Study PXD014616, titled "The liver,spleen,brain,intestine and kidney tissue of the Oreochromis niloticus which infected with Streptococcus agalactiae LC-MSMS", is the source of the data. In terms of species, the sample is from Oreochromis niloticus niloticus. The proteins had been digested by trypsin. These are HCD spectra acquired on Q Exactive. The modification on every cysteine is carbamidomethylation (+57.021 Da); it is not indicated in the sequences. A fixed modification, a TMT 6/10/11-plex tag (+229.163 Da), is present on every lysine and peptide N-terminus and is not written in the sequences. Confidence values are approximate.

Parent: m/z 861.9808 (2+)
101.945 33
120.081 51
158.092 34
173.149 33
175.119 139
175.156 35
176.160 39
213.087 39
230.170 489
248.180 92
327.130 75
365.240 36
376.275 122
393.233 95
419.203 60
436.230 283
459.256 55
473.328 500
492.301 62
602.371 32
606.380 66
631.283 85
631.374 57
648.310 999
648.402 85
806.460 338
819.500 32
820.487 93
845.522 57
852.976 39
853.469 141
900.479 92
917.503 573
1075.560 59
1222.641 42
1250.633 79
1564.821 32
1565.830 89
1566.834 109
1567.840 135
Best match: YVRPGN[+0.9840]GFEPK (high, 99%)
Mods: deamidation on N6
Molecular formula: C74[13C]8H125N17[15N]2O21
Theoretical neutral mass: 1721.9507 Da
Precursor error: -2.1 ppm
Explained intensity: 55%
Bonds covered: 7 of 10
Residues the ladder does not order: P4-N6, G7-F8
Peak identities: y1 = 376.275 | y2 = 473.328 | y3 = 602.371 | y5 = 806.460 | y8 = 1075.560 | b1 = 393.233 | b2 = 492.301 | b3 = 648.402 | b6 = 917.503 | b6^2+ = 459.256 | b9 = 1250.633 | b3-17 = 631.374 | b6-17 = 900.479 | a1 = 365.240 | a9 = 1222.641 | prec-18^2+ = 852.976 | prec-17^2+ = 853.469 | int(PGN[+0.9840]G) = 327.130 | immonium F = 120.081 | cleaved tag = 230.170